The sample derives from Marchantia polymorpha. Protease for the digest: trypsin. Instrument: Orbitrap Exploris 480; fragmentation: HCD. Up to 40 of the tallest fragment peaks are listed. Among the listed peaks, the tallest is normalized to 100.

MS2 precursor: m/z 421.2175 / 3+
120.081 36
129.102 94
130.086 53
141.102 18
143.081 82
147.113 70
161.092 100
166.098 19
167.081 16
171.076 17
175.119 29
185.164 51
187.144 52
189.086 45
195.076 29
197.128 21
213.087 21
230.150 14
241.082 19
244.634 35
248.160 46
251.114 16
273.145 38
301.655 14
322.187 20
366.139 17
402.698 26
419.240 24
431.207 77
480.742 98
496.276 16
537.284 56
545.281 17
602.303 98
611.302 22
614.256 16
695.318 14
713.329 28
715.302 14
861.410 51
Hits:
1. TSLVGSKPC[Methylthio]APR (prob. 90%)
Chemical formula: C52H92N16O16S2
Mass error: -0.9 ppm
Matched intensity: 33%
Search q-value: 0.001
Residues the ladder does not order: T1-S2, S6-P11
Annotated peaks:
| m/z | ion |
|---|---|
| 175.119 | y1 |
| 402.698 | y7++ |
| 861.410 | y8 |
| 431.207 | y8++ |
| 480.742 | y9++ |
| 537.284 | y10++ |
| 189.086 | b2 |
| 171.076 | b2-H2O |
| 161.092 | a2 |